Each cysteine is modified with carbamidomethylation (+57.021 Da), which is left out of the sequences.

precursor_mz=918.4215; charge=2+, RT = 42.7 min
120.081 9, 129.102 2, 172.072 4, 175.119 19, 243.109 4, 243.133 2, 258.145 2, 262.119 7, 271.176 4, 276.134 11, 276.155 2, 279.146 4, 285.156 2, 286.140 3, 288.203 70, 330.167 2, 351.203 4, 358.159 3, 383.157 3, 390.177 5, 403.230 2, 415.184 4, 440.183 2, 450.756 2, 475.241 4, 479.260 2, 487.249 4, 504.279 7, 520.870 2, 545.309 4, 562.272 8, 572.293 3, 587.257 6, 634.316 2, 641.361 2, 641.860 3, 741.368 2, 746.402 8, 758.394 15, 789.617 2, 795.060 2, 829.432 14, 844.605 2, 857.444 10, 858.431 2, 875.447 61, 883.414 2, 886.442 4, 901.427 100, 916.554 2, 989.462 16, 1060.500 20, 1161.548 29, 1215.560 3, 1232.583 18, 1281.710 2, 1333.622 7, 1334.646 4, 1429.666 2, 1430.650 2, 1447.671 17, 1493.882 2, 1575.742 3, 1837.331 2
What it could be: {"[Acetyl]-AFQNTATACAPVSHYR": "fairly high"}
Modified residues: acetylation on the N-terminus | Molecular formula: C79H118N24O25S | Intensity explained: 34% | Bond coverage: 12 of 15 | Protein match: Phosphorylated adapter RNA export protein (PHAX, Q9H814) | Protein positions: 43-58 | Measured neutral mass: 1834.828 Da
Peak labels:
y1	175.119
y3	475.241
y4	562.272
y6	758.394
y7	829.432
y8	989.462
y9	1060.500
y10	1161.548
y11	1232.583
y12	1333.622
y13	1447.671
y14	1575.742
y6-NH3	741.368
y11-NH3	1215.560
y13-H2O	1429.666
y13-NH3	1430.650
FQN internal	390.177
imm. F	120.081

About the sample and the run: Sample: Homo sapiens. Recorded for this sample: clinical group: histologically normal; time: adult; material: CD4+ T cells; extract: basic reversed-phase peptide fractionation; method: basic reversed-phase fractionation, LTQ Orbitrap Elite; fraction: 04. Proteins were digested with trypsin. The experiment used HCD for fragmentation.